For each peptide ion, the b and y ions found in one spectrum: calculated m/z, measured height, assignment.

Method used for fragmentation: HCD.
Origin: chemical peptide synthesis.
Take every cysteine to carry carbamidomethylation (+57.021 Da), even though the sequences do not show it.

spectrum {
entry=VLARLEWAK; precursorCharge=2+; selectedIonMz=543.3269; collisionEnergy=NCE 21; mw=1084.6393
m/z	intensidad [%]	asignación
147.113	50	y1
213.160	10	b2
218.150	27	y2
404.229	53	y3
470.274	8	b8^2
682.425	38	b6
868.504	40	b7
939.541	100	b8
}

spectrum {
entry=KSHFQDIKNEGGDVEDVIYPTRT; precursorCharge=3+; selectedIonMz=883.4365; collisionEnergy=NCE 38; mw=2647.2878
m/z	intensidad [%]	asignación
216.134	13	b2
237.637	2	y4^2
276.167	9	y2
353.193	20	b3
377.214	7	y3
474.267	100	y4
492.767	2	b8^2
500.262	13	b4
549.788	7	b9^2
614.309	5	b10^2
628.320	8	b5
637.330	82	y5
642.820	2	b11^2
671.331	2	b12^2
728.844	10	b13^2
743.347	37	b6
750.414	61	y6
778.379	3	b14^2
849.483	59	y7
856.431	24	b7
900.413	4	b16^2
964.510	38	y8
984.526	6	b8
1093.552	33	y9
1192.621	15	y10
1307.648	2	y11
1364.669	2	y12
1421.691	4	y13
}

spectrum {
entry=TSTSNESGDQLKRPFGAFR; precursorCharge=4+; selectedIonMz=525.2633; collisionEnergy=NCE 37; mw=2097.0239
m/z	intensidad [%]	asignación
175.119	16	y1
189.087	32	b2
347.687	3	y6^2
364.554	1	y9^3
393.224	2	y3
407.240	2	y10^3
425.738	18	y7^2
445.582	2	y11^3
450.246	7	y4
464.590	7	y12^3
489.785	27	y8^2
493.600	13	y13^3
536.615	2	y14^3
546.327	21	y9^2
569.276	3	b16^3
574.629	2	y15^3
597.314	4	y5
603.639	1	y16^3
610.357	58	y10^2
667.870	14	y11^2
694.367	34	y6
696.381	60	y12^2
739.897	100	y13^2
804.418	42	y14^2
850.468	1	y7
861.440	25	y15^2
888.929	1	b17^2
904.956	12	y16^2
}

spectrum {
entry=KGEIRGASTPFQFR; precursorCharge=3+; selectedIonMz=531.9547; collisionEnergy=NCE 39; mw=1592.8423
m/z	intensidad [%]	asignación
175.119	41	y1
186.124	2	b2
315.166	1	b3
321.190	1	b6^2
322.187	11	y2
347.687	19	y5^2
356.709	1	b7^2
400.225	3	b8^2
428.250	4	b4
450.246	23	y3
450.749	3	b9^2
499.275	2	b10^2
572.809	1	b11^2
583.807	4	y10^2
597.314	37	y4
640.349	40	y11^2
694.367	58	y5
704.870	10	y12^2
710.373	2	b13^2
733.381	100	y13^2
795.415	4	y6
799.442	2	b8
882.447	8	y7
900.490	2	b9
953.484	3	y8
1010.505	12	y9
}

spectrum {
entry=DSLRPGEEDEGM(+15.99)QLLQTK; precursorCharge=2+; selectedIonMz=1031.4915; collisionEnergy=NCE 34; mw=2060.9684
m/z	intensidad [%]	asignación
147.113	31	y1
203.066	4	b2
248.160	96	y2
316.150	5	b3
376.219	51	y3
472.251	100	b4
489.303	57	y4
564.744	11	b10^2
593.255	35	b11^2
602.387	22	y5
666.772	34	b12^2
730.446	7	y6
730.802	35	b13^2
755.368	41	b7
787.344	28	b14^2
795.869	3	y14^2
884.411	27	b8
934.503	4	y8
973.978	11	y17^2
1063.545	4	y9
1128.480	36	b10
1185.502	34	b11
1332.537	23	b12
1460.596	5	b13
1573.680	4	b14
}

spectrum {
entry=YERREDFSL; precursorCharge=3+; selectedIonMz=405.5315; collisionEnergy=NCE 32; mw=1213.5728
m/z	intensidad [%]	asignación
132.102	11	y1
219.134	2	y2
293.113	1	b2
303.161	2	b4^2
367.683	3	b5^2
425.196	100	b6^2
449.214	1	b3
498.730	8	b7^2
542.246	7	b8^2
}

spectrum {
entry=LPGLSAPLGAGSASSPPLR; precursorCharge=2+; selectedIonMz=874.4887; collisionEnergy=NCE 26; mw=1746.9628
m/z	intensidad [%]	asignación
175.119	5	y1
211.144	8	b2
268.166	33	b3
288.203	1	y2
381.250	26	b4
385.256	3	y3
468.282	16	b5
482.309	26	y4
539.319	64	b6
569.341	6	y5
605.333	23	y13^2
636.372	4	b7
640.852	11	y14^2
656.373	7	y6
684.367	2	y15^2
727.410	5	y7
740.910	1	y16^2
749.456	9	b8
769.420	5	y17^2
806.477	3	b9
814.442	5	y8
817.947	64	y18^2
871.463	22	y9
877.514	8	b10
934.536	1	b11
942.500	9	y10
999.522	20	y11
1021.568	1	b12
1092.605	1	b13
1112.606	4	y12
1179.637	1	b14
1209.659	100	y13
1266.669	4	b15
1280.696	17	y14
1367.728	26	y15
1480.812	1	y16
1537.833	7	y17
1573.858	1	b18
1634.886	1	y18
}

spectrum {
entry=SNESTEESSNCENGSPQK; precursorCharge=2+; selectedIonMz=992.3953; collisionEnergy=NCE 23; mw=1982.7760
m/z	intensidad [%]	asignación
147.113	12	y1
202.082	14	b2
331.125	21	b3
372.224	100	y3
418.157	19	b4
459.256	20	y4
516.278	15	y5
630.321	14	y6
648.247	27	b6
777.290	45	b7
827.336	12	y15^2
864.322	23	b8
891.858	17	y16^2
1033.437	13	y9
1120.469	29	y10
1207.501	50	y11
1336.543	16	y12
1354.470	16	b12
1465.586	15	y13
1612.566	23	b15
}

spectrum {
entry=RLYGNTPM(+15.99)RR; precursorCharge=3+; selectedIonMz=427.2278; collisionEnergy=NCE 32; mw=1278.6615
m/z	intensidad [%]	asignación
166.114	9	y2^2
175.119	52	y1
270.192	14	b2
288.158	4	y4^2
302.664	3	b5^2
331.220	2	y2
338.682	2	y5^2
353.188	3	b6^2
424.214	2	y7^2
433.256	23	b3
490.277	51	b4
505.745	6	y8^2
553.282	2	b9^2
562.287	16	y9^2
575.308	3	y4
604.320	100	b5
705.368	18	b6
}

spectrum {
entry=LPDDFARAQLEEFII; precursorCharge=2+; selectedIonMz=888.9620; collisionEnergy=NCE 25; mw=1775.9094
m/z	intensidad [%]	asignación
211.144	2	b2
245.186	21	y2
326.171	1	b3
392.254	4	y3
441.198	4	b4
507.754	2	b9^2
564.296	4	b10^2
588.266	2	b5
628.817	13	b11^2
693.338	83	b12^2
766.873	100	b13^2
815.405	6	b7
823.415	28	b14^2
832.420	4	y14^2
886.442	3	b8
1014.500	11	b9
1118.620	3	y9
1127.584	8	b10
1256.627	9	b11
1385.670	13	b12
1532.738	15	b13
}

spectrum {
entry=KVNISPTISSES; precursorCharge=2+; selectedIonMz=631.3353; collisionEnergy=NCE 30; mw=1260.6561
m/z	intensidad [%]	asignación
106.050	14	y1
228.171	5	b2
235.092	29	y2
320.195	1	b6^2
322.124	20	y3
342.214	7	b3
370.719	13	b7^2
409.157	23	y4
427.261	5	b8^2
455.298	68	b4
470.777	22	b9^2
522.241	6	y5
542.330	53	b5
578.814	2	b11^2
623.288	2	y6
639.382	5	b6
720.341	24	y7
740.430	100	b7
807.373	16	y8
853.514	100	b8
940.546	41	b9
1027.578	28	b10
1156.621	5	b11
}

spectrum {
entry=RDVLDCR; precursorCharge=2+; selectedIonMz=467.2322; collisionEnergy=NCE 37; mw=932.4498
m/z	intensidad [%]	asignación
175.119	15	y1
272.135	10	b2
335.150	100	y2
371.204	6	b3
450.177	3	y3
484.288	11	b4
563.261	4	y4
599.315	55	b5
662.329	9	y5
759.345	2	b6
777.356	11	y6
}

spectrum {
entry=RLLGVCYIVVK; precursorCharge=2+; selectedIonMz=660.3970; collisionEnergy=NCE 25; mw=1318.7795
m/z	intensidad [%]	asignación
147.113	46	y1
246.181	64	y2
345.250	26	y3
350.202	3	b6^2
383.277	2	b3
431.734	24	b7^2
458.334	4	y4
488.276	58	b8^2
537.810	45	b9^2
539.366	7	b5
587.344	9	b10^2
699.397	10	b6
781.428	3	y6
862.460	33	b7
975.544	76	b8
1050.602	2	y9
1074.613	100	b9
1163.686	5	y10
1173.681	59	b10
}